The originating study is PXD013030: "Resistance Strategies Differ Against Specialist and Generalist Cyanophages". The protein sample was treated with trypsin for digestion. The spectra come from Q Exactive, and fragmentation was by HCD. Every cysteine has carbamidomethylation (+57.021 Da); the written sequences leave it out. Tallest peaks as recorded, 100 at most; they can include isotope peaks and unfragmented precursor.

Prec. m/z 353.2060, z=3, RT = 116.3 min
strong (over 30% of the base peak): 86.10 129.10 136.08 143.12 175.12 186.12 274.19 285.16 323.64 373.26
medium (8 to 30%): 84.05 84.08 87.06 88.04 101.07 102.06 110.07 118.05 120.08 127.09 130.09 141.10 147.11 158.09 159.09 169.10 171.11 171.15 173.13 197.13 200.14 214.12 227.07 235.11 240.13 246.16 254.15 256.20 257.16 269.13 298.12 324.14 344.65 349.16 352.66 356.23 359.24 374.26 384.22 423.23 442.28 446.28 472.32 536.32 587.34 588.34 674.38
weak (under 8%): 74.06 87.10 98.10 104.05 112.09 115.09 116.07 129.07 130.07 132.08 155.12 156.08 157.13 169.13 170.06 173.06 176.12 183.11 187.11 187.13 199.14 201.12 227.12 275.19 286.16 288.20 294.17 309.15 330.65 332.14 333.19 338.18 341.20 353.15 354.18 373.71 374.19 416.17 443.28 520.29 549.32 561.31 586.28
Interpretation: AVNVSDVVVR
Reliability: confident
Competing matches: -
Chemical formula: C45H80N14O15; Calculated monoisotopic mass: 1056.5928 Da; Intensity explained: 33%; Backbone bonds with an ion: 7 of 9; Order taken from the database: A1-V2, S5-D6
Identified fragments: 175.12 = y1; 274.19 = y2; 373.26 = y3; 187.13 = y3^2; 472.32 = y4; 674.38 = y6; 171.11 = b2; 285.16 = b3; 384.22 = b4; 586.28 = b6; 158.09 = y1-NH3; 356.23 = y3-NH3; 143.12 = a2; 257.16 = a3; 416.17 = internal NVSD; 87.06 = immonium N; 88.04 = immonium D; 112.09 = immonium R-NH3; 176.12 = y1 13C; 275.19 = y2 13C; 286.16 = b3 13C; 374.26 = y3 13C